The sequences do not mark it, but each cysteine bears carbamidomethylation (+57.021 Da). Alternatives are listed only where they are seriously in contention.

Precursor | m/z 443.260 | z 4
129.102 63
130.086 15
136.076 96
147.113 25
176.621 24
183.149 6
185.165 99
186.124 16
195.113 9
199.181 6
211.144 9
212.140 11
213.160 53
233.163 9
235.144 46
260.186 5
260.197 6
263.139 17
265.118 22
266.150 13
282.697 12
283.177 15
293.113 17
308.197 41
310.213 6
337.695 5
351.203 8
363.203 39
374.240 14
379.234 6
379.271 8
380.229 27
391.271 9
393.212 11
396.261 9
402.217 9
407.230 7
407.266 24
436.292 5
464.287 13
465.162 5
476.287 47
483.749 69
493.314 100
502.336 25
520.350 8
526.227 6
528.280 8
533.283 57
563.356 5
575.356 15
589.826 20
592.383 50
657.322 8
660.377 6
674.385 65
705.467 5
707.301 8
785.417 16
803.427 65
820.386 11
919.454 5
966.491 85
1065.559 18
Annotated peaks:
147.113: y1 +K
260.197: y2 +L
374.240: y3 +N
502.336: y4 +K
674.385: y6 +GD
337.695: y6++
803.427: y7 +E
402.217: y7++
966.491: y8 +Y
483.749: y8++
1065.559: y9 +V
533.283: y9++
589.826: y10++ +I
186.124: b2 +GK
283.177: b3 +P
380.229: b4 +P
493.314: b5 +L
592.383: b6 +V
705.467: b7 +I
129.102: y1-H2O
130.086: y1-NH3
785.417: y7-H2O
393.212: y7-H2O++
266.150: b3-NH3
363.203: b4-NH3
476.287: b5-NH3
575.356: b6-NH3
183.149: int PL-CO
185.165: int LV-CO
195.113: int PP
211.144: int PL
213.160: int LV
235.144: int VY-CO
263.139: int VY
265.118: int YE-CO
293.113: int YE
308.197: int PPL
310.213: int PLV
407.266: int PPLV
436.292: int KPPL
465.162: int YEGD
520.350: int PPLVI
136.076: imm. Y
Possible sequences:
1. GKPPLVIVYEGDKNLK [0.99]
Calculated mass: 1769.0087 Da; Share of listed intensity explained: 88%; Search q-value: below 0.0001; Source protein: ABC-type tungstate transport system, periplasmic binding protein (SMUL_2865, A0AA86AQK6); Protein's organism: Sulfurospirillum multivorans

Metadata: Species listed for the study: Sulfurospirillum multivorans and Sulfurospirillum cavolei NBRC 109482. The sample: material: cells; extract: crude extract, short SDS gel cleanup. Digestion: trypsin. The measurements used Orbitrap Fusion as the mass spectrometer and HCD for fragmentation.